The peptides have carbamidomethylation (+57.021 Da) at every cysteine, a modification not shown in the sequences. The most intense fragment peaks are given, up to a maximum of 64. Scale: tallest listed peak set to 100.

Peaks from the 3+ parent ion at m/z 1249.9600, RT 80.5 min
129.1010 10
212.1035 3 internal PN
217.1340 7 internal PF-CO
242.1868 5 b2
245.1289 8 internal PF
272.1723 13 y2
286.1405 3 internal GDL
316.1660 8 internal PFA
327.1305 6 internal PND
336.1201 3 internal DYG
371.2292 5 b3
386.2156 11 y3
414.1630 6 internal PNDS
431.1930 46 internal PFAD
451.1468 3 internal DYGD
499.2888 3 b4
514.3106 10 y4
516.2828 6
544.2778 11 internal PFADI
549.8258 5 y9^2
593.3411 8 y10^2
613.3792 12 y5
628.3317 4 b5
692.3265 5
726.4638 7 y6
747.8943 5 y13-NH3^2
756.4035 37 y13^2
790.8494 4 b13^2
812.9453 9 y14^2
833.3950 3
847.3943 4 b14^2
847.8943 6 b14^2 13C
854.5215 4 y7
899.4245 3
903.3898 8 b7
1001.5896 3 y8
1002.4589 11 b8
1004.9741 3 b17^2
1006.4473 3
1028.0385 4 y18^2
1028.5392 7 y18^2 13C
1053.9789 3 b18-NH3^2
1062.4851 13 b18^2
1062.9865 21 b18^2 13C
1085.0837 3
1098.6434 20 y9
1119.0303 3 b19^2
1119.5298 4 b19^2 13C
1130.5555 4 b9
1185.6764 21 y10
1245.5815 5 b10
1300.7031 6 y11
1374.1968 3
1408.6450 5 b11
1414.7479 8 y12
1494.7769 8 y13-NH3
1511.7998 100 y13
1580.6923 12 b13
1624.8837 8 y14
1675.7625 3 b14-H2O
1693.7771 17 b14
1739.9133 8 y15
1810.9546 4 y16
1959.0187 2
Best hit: LKEQECDVKDYGDLPFADIPNDSPFQIVKNPR, probability 90%
Elemental formula: C166H255N43O54S; Error: +8.8 ppm; Intensity explained: 93%; Organism: Homo sapiens; Stretches of unproven order: L1-K2, C6-D7, G12-D13, P15-F16, P31-R32

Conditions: Sample source (organism): Homo sapiens. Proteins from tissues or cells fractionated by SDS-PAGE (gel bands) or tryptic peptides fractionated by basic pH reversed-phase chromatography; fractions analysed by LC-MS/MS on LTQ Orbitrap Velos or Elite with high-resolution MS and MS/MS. Experimental condition: clinical group: histologically normal; time: fetal; material: liver; extract: basic reversed-phase peptide fractionation; method: basic reversed-phase fractionation, LTQ Orbitrap Elite; fraction: 30. The digestion used trypsin. Method used for fragmentation: HCD.